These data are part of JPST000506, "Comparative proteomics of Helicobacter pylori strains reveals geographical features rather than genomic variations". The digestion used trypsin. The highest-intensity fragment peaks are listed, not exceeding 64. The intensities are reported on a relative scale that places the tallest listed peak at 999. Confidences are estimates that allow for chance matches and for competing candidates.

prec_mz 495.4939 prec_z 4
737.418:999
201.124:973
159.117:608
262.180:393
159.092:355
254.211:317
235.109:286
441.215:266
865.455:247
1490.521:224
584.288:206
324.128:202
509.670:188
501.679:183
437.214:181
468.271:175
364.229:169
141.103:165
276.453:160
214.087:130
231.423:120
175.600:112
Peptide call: AHDLFPALWVC[Carbamidomethyl]DLFM[Oxidation]K, 90%
Modified residues: carbamidomethylation on C11 and oxidation on M15
Chemical formula: C93H135N21O23S2
Precursor error: -0.8 ppm
Matched intensity: 22%
Cleavages seen: 5 of 15
Protein: Ribonucleoside-diphosphate reductase subunit alpha (nrdA, Q9ZLF9)
Precursor neutral mass: 1977.946 Da
Peaks accounted for:
mz,ion
159.09,imm(W)
324.13,b3
437.21,b4
441.22,y3
584.29,b5
865.46,b8